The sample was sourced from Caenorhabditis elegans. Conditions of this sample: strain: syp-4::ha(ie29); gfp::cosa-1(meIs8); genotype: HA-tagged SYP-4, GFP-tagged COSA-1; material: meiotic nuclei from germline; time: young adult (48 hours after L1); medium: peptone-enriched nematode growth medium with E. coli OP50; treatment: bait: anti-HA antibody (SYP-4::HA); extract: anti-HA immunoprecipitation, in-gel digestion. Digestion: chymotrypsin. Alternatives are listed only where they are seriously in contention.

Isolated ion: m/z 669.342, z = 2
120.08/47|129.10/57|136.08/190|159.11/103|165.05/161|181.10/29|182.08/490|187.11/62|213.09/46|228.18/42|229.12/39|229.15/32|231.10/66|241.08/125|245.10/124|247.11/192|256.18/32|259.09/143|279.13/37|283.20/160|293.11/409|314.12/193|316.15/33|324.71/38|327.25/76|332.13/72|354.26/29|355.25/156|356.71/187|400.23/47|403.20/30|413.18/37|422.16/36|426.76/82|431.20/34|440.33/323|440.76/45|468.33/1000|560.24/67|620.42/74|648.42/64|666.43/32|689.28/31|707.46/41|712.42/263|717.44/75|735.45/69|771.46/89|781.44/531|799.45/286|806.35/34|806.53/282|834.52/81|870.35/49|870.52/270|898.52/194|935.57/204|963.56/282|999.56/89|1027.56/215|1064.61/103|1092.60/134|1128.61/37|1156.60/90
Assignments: [(182.08, "y1"), (870.35, "y7"), (256.18, "b2"), (355.25, "b3"), (468.33, "b4"), (283.20, "b5++"), (712.42, "b6"), (356.71, "b6++"), (799.45, "b7"), (400.23, "b7++"), (898.52, "b8"), (1027.56, "b9"), (1156.60, "b10"), (293.11, "y2-H2O"), (422.16, "y3-H2O"), (806.35, "y7-CH4SO"), (648.42, "b6-CH4SO"), (735.45, "b7-CH4SO"), (781.44, "b7-H2O"), (834.52, "b8-CH4SO"), (440.76, "b8-H2O++"), (963.56, "b9-CH4SO"), (1092.60, "b10-CH4SO"), (228.18, "a2"), (327.25, "a3"), (440.33, "a4"), (771.46, "a7"), (870.52, "a8"), (999.56, "a9"), (1128.61, "a10"), (159.11, "internal SV-CO"), (187.11, "internal SV"), (229.12, "internal VE"), (231.10, "internal EE-CO"), (241.08, "internal EE-H2O"), (245.10, "internal PM(+15.99)"), (259.09, "internal EE"), (314.12, "internal PM(+15.99)S-H2O"), (316.15, "internal SVE"), (332.13, "internal PM(+15.99)S"), (431.20, "internal PM(+15.99)SV"), (560.24, "internal PM(+15.99)SVE"), (689.28, "internal PM(+15.99)SVEE"), (136.08, "immonium Y")]
Proposed peptides:
- RVVLPM(+15.99)SVEEY (0.99)
PTMs: oxidation on M6 | Molecular formula: C59H96N14O19S | Backbone bonds with an ion: 9 of 10 | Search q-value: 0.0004 | Protein match: Phosphatidylinositol transfer protein N-terminal domain-containing protein (CELE_Y54F10AR.1, Q965T2) | Protein positions: 7-17 | Residues the ladder does not order: R1-V2